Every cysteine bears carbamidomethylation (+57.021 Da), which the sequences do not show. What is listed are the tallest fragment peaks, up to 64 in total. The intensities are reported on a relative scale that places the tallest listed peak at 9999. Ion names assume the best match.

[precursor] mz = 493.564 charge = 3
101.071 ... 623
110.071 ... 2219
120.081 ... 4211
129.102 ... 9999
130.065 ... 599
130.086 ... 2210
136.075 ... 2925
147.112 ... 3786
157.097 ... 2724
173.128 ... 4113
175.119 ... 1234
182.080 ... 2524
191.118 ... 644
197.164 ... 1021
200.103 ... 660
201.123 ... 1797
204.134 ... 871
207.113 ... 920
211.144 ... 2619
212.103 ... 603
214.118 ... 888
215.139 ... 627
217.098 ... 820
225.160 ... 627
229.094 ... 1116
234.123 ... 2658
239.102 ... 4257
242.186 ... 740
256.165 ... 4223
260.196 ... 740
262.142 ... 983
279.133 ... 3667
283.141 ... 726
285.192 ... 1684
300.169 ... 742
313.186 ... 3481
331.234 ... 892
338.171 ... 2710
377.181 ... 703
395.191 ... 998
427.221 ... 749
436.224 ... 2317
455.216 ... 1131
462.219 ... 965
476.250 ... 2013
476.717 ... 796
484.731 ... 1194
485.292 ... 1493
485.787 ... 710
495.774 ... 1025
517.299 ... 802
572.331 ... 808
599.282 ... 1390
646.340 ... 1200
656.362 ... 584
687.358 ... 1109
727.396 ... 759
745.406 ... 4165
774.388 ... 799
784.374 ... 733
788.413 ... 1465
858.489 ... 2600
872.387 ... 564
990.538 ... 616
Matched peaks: 110.071 is imm H; 120.081 is imm F; 129.102 is y1-18; 130.086 is y1-17; 147.112 is y1; 234.123 is a2; 262.142 is y2; 462.219 is y4; 599.282 is y5
Proposed peptides: {"NFSSTETLHAEDK": 0.90}
PTMs: none
Neutral mass: 1477.670 Da
Order not shown by the fragments: N1-L8, A10-E11
Likely also present: KLVEADALK (2+, m/z 493.80): 242.186 is b2; 260.196 is y2; 331.234 is y3; 517.299 is y5; 646.340 is y6; 656.362 is b6; 727.396 is b7; 745.406 is y7; 858.489 is y8

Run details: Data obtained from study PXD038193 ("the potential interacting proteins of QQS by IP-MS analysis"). The biological source of the sample is Arabidopsis thaliana. The sample: material: anthers; time: flower stage 12-15; genotype: QQS overexpression (35S:QQS-Flag); extract: anti-FLAG immunoprecipitation. The digesting enzyme was trypsin. Fragment spectra were generated by HCD and measured on LTQ.